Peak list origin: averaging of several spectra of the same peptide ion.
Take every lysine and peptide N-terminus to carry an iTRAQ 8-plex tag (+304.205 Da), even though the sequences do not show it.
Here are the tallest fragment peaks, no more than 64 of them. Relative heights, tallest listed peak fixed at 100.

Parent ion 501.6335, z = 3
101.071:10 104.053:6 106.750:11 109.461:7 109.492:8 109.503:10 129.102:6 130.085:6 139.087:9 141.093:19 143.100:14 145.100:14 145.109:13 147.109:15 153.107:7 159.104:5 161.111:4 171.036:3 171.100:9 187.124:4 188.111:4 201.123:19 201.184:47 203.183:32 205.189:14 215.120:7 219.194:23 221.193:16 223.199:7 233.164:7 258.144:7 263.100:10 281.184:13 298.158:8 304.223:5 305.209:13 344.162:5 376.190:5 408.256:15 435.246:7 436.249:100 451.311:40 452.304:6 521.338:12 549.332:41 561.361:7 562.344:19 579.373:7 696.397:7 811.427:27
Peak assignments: 451.31: y1, 579.37: y2, 436.25: b1, 549.33: b2, 696.40: b3, 811.43: b4, 561.36: y2-18, 562.34: y2-17, 408.26: a1, 521.34: a2, 101.07: imm Q, 104.05: imm M, 305.21: intact tag
Proposed peptide: MLFDIQK [0.99]
Modified residues: only the fixed ones
Share of listed intensity explained: 43%

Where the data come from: Origin (species): Arabidopsis thaliana. Peptides were fragmented with HCD.